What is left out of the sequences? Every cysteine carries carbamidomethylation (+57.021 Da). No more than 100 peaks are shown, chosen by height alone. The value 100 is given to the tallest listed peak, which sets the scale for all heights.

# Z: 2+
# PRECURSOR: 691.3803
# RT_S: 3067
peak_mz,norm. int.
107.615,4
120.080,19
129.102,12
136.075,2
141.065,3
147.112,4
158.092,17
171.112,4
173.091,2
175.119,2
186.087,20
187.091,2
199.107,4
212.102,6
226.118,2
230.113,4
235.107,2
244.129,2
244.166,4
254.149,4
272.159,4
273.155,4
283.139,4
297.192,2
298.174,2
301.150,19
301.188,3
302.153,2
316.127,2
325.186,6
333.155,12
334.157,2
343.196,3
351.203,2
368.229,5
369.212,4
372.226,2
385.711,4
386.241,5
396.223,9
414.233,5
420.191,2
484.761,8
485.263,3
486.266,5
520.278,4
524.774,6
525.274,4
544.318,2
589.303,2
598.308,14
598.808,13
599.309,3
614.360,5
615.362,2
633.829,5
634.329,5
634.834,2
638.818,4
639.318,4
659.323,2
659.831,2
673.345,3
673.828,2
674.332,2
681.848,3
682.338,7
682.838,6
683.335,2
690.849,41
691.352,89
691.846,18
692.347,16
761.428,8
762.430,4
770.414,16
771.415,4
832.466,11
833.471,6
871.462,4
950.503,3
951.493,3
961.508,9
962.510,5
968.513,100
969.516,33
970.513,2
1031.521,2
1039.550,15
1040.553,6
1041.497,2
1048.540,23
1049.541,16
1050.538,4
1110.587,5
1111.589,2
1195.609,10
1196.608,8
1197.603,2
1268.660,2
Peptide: IGTAAPTPEQLQR [probable, 90%]
Mods: none
Elemental formula: C59H100N18O20
Explained intensity: 40%
Fragment annotation: y1+ = 175.119 | y4+ = 544.318 | y6+ = 770.414 | y6++ = 385.711 | y7+ = 871.462 | y8+ = 968.513 | y8++ = 484.761 | y9+ = 1039.550 | y9++ = 520.278 | y10+ = 1110.587 | y12+ = 1268.660 | b2+ = 171.112 | b3+ = 272.159 | b4+ = 343.196 | b5+ = 414.233 | y1-NH3+ = 158.092 | y8-H2O+ = 950.503 | y8-NH3+ = 951.493 | b3-H2O+ = 254.149 | b4-H2O+ = 325.186 | b5-H2O+ = 396.223 | a3+ = 244.166 | a5+ = 386.241 | int TA = 173.091 | int PT = 199.107 | int GTA-H2O = 212.102 | int TAA-H2O = 226.118 | int GTA = 230.113 | int TAA = 244.129 | int GTAA = 301.150 | int GTAA M+1 = 302.153 | y8++ M+1 = 485.263 | y6+ M+1 = 771.415 | y8+ M+1 = 969.516 | y8+ M+2 = 970.513 | y9+ M+1 = 1040.553 | y10+ M+1 = 1111.589
Likely also present: NAFSEAFKNAGPK/2 at m/z 690.85, with y1+ = 147.112 | b2+ = 186.087 | y3+ = 301.188 | b3+ = 333.155 | y4+ = 372.226 | y5+ = 486.266 | y6+ = 614.360 | y7+ = 761.428 | y8+ = 832.466 | y9+ = 961.508 | y10+ = 1048.540 | y11+ = 1195.609

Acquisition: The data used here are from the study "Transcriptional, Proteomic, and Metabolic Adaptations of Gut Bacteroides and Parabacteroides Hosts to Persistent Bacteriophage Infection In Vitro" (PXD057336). Proteolysis was carried out with trypsin. Instrument: Orbitrap Exploris 480; fragmentation: HCD.